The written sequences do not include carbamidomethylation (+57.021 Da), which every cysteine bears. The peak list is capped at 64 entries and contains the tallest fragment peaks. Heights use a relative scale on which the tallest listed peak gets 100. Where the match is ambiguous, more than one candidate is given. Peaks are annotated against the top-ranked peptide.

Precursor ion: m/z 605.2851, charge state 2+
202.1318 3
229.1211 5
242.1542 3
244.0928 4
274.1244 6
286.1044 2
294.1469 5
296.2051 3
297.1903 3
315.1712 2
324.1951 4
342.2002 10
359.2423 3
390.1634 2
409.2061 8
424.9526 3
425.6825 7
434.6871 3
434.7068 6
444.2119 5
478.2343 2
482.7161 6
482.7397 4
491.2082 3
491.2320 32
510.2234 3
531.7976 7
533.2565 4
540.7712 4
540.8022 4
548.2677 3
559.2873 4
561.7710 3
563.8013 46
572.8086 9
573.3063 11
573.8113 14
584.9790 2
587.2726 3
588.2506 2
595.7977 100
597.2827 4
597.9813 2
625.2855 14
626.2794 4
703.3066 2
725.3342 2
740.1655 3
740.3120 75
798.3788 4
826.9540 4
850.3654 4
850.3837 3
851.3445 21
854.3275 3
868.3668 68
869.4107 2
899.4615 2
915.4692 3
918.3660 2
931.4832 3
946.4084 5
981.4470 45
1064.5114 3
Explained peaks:
m/z 409.21: y3 +DFK
m/z 625.29: y5 +SE
m/z 740.31: y6 +D
m/z 868.37: y7 +Q
m/z 434.69: y7^2
m/z 981.45: y8 +I
m/z 491.23: y8^2
m/z 540.77: y9^2 +V
m/z 229.12: b2 +EV
m/z 342.20: b3 +I
m/z 850.37: y7-H2O
m/z 851.34: y7-NH3
m/z 425.68: y7-H2O^2
m/z 482.72: y8-NH3^2
m/z 324.20: b3-H2O
m/z 244.09: internal QD
m/z 444.21: internal IQDS
Best hit: EVIQDSEDFK
Reliability: 0.99
Could also be: n/a
PTMs: none
Molecular formula: C52H80N12O21
Calculated mass: 1208.5561 Da
Precursor error: -0.4 ppm
Intensity explained: 50%
Bond coverage: 6 of 9
From protein: Calcium-activated chloride channel regulator 1 (CLCA1, F1MGZ5)
Protein positions: 274-283
Protein's organism: Bos taurus
Measured neutral mass: 1208.556 Da
Order not fixed by the main ion series: S6-E7, D8-K10

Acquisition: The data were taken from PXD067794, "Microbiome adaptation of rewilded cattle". Taxon: Bos taurus. Microbial cells washed off faeces with tert-butanol/Tween buffer, bead-beaten in SDS lysis buffer, cleaned by SDS-PAGE, in-gel trypsin digestion; nano-LC-MS/MS on a timsTOF Pro. Sample details: material: feces; setting: rewilded free-ranging herd, forest and coastal foraging; extract: microbial cell protein, in-gel tryptic digest. Digestion enzyme: trypsin. Note that the instrument was timsTOF Pro.